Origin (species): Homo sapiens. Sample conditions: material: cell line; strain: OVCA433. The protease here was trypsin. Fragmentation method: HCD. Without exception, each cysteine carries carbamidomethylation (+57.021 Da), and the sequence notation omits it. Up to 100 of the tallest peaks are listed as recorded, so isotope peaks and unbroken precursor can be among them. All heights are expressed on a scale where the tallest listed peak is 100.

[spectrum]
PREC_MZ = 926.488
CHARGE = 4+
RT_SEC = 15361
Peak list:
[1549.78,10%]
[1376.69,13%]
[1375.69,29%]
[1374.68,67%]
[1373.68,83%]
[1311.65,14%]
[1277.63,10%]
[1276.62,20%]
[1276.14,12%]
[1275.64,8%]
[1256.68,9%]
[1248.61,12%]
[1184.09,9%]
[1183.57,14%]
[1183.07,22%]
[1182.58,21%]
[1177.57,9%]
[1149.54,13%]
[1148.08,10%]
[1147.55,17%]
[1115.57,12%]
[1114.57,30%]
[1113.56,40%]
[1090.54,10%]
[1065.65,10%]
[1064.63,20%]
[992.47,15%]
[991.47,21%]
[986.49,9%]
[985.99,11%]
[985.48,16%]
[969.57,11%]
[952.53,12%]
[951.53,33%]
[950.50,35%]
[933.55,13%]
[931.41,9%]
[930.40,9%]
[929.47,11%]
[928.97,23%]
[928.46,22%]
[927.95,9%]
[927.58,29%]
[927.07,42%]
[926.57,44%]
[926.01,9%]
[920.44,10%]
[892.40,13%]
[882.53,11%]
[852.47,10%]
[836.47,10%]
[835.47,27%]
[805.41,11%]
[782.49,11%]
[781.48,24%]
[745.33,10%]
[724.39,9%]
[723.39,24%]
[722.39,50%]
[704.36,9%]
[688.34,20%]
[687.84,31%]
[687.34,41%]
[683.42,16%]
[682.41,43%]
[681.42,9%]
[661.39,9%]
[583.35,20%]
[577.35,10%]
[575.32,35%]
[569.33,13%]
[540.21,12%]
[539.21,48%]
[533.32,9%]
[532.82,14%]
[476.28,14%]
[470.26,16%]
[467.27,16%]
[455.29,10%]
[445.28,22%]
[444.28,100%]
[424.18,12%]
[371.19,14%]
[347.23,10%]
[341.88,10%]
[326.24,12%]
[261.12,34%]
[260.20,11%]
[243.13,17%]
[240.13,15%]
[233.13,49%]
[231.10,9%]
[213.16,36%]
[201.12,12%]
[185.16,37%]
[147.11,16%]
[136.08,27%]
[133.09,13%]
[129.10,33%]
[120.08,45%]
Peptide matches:
1. LVLEQVVTSIASVADTAEEKFVPYYDLFMPSLK (confident)
Modified residues: none; Formula: C172H268N36O52S; Precursor neutral mass: 3701.923 Da; Stretches of unproven order: L1-V2, I10-V13, A14-V22, P23-Y24
Peak assignments:
| m/z | ion |
|---|---|
| 147.11 | y1 |
| 260.20 | y2 |
| 347.23 | y3 |
| 444.28 | y4 |
| 575.32 | y5 |
| 722.39 | y6 |
| 835.47 | y7 |
| 950.50 | y8 |
| 1113.56 | y9 |
| 1373.68 | y11 |
| 687.34 | y11^2 |
| 1182.58 | y20^2 |
| 213.16 | b2 |
| 326.24 | b3 |
| 455.29 | b4 |
| 583.35 | b5 |
| 682.41 | b6 |
| 781.48 | b7 |
| 882.53 | b8 |
| 969.57 | b9 |
| 129.10 | y1-H2O |
| 1064.63 | b10-H2O |
| 185.16 | a2 |
| 201.12 | internal VT |
| 233.13 | internal PY-CO |
| 243.13 | internal LE |
| 261.12 | internal PY |
| 371.19 | internal LEQ |
| 424.18 | internal PYY |
| 470.26 | internal VLEQ |
| 539.21 | internal PYYD |
| 120.08 | imm F |
| 136.08 | imm Y |
| 445.28 | y4 isotope |
| 540.21 | internal PYYD isotope |
| 683.42 | b6 isotope |
| 687.84 | y11^2 isotope |
| 688.34 | y11^2 2nd isotope |
| 723.39 | y6 isotope |
| 724.39 | y6 2nd isotope |
| 782.49 | b7 isotope |
| 836.47 | y7 isotope |
| 1114.57 | y9 isotope |
| 1115.57 | y9 2nd isotope |
| 1183.07 | y20^2 isotope |
| 1183.57 | y20^2 2nd isotope |
| 1374.68 | y11 isotope |
| 1375.69 | y11 2nd isotope |
| 1376.69 | y11 3rd isotope |